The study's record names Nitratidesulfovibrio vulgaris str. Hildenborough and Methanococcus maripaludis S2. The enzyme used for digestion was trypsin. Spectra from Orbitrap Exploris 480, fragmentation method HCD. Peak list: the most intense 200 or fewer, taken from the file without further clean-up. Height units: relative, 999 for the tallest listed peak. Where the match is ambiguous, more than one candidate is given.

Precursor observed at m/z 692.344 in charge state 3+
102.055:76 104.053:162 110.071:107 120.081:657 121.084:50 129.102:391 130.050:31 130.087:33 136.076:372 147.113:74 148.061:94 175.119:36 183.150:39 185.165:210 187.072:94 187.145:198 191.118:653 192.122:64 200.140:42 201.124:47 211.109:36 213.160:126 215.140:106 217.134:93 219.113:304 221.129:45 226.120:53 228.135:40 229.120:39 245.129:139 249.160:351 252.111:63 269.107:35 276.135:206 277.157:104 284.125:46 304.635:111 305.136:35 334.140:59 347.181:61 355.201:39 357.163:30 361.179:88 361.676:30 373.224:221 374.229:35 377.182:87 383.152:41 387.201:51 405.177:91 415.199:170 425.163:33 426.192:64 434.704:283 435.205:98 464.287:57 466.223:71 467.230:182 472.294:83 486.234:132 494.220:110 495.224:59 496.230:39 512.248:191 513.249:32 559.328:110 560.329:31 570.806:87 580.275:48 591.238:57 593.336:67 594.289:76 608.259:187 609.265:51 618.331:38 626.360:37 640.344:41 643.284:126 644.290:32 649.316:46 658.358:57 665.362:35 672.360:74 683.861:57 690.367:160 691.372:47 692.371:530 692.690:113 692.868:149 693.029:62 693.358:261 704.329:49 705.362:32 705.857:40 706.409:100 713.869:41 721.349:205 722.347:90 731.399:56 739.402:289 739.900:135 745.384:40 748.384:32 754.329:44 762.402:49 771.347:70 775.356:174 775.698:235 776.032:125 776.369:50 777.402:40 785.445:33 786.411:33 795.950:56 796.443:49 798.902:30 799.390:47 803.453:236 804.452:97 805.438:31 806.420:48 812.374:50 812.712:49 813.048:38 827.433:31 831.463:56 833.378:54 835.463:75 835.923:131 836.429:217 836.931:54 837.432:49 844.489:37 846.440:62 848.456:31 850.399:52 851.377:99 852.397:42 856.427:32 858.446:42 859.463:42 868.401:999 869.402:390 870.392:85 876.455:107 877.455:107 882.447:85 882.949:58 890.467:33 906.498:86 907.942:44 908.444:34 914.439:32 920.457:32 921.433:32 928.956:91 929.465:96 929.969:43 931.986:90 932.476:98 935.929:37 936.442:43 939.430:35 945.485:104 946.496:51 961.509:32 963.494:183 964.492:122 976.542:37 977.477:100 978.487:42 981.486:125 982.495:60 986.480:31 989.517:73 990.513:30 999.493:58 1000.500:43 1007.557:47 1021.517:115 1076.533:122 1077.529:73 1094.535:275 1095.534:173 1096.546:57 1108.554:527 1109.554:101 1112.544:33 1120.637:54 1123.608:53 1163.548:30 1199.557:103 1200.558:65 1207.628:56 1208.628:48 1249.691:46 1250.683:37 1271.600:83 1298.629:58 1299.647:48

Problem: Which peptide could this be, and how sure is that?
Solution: AFGEPFKVSMLPQMHNLE, very high

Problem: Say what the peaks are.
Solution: 102.055 imm E, 104.053 imm M, 110.071 imm H, 120.081 imm F, 121.084 imm F M+1, 130.050 y1-H2O, 148.061 y1, 191.118 a2, 192.122 a2 M+1, 219.113 b2, 276.135 b3, 284.125 int. GEP, 334.140 int. FGE, 357.163 int. PQM, 373.224 int. PFK, 374.229 int. PFK M+1, 377.182 a4, 383.152 int. MHN, 405.177 b4, 426.192 y7-NH3++, 434.704 y7++, 435.205 y7++ M+1, 472.294 int. PFKV, 494.220 int. PQMH, 495.224 int. PQMH M+1, 496.230 int. PQMH M+2, 512.248 y4, 513.249 y4 M+1, 559.328 int. PFKVS, 560.329 int. PFKVS M+1, 608.259 int. PQMHN, 609.265 int. PQMHN M+1, 643.284 y5, 644.290 y5 M+1, 690.367 int. PFKVSM, 691.372 int. PFKVSM M+1, 713.869 y12++, 721.349 int. PQMHNL, 722.347 int. PQMHNL M+1, 754.329 y6-NH3, 771.347 y6, 777.402 b7, 835.923 y14++, 836.429 y14++ M+1, 836.931 y14++ M+2, 837.432 y14++ M+3, 851.377 y7-NH3, 858.446 b8-H2O, 868.401 y7, 869.402 y7 M+1, 876.455 b8, 877.455 b8 M+1, 907.942 b16++, 908.444 b16++ M+1, 928.956 y16++, 929.465 y16++ M+1, 929.969 y16++ M+2, 945.485 b9-H2O, 946.496 b9-H2O M+1, 963.494 b9, 964.492 b9 M+1, 981.486 y8, 982.495 y8 M+1, 1076.533 b10-H2O, 1077.529 b10-H2O M+1, 1094.535 b10, 1095.534 b10 M+1, 1096.546 b10 M+2, 1199.557 y10, 1200.558 y10 M+1, 1207.628 b11, 1208.628 b11 M+1, 1298.629 y11
Probably mixed in: LYSDAEIEGFLK, charge 2, m/z 692.86; its peaks: 147.113 y1, 277.157 b2, 464.287 y4, 835.463 y7, 906.498 y8, 1021.517 y9, 1108.554 y10